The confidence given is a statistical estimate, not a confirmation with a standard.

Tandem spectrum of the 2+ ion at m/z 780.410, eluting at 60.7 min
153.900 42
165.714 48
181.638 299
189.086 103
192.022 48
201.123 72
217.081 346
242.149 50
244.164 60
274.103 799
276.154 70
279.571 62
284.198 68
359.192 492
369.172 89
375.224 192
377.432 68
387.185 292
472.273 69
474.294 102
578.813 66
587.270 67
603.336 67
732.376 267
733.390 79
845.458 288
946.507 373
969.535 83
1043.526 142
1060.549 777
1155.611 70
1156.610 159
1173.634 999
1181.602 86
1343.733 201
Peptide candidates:
  SEGILNTIEEVVEK, 0.99
Formula: C67H114N16O26
Matched intensity: 84%
From protein: Serine palmitoyltransferase-regulating protein TSC3 (TSC3, Q3E790)
Taxon: Saccharomyces cerevisiae
Neutral mass: 1558.805 Da
Ion assignments: 276.15 = y2 +EK, 375.22 = y3 +V, 474.29 = y4 +V, 603.34 = y5 +E, 732.38 = y6 +E, 845.46 = y7 +I, 946.51 = y8 +T, 1060.55 = y9 +N, 1173.63 = y10 +L, 1343.73 = y12 +GI, 217.08 = b2 +SE, 274.10 = b3 +G, 387.19 = b4 +I, 1043.53 = y9-NH3, 1155.61 = y10-H2O, 1156.61 = y10-NH3, 578.81 = y10-NH3++, 369.17 = b4-H2O, 189.09 = a2, 359.19 = a4, 284.20 = GIL internal

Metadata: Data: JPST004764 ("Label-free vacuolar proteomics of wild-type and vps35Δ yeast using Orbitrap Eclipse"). The sample was sourced from Saccharomyces cerevisiae. Recorded for this sample: strain: BY4741; material: isolated vacuoles; genotype: wild type; time: stationary phase. Peptides were produced with trypsin as the protease. MS2 spectra: HCD, acquired on Orbitrap Eclipse.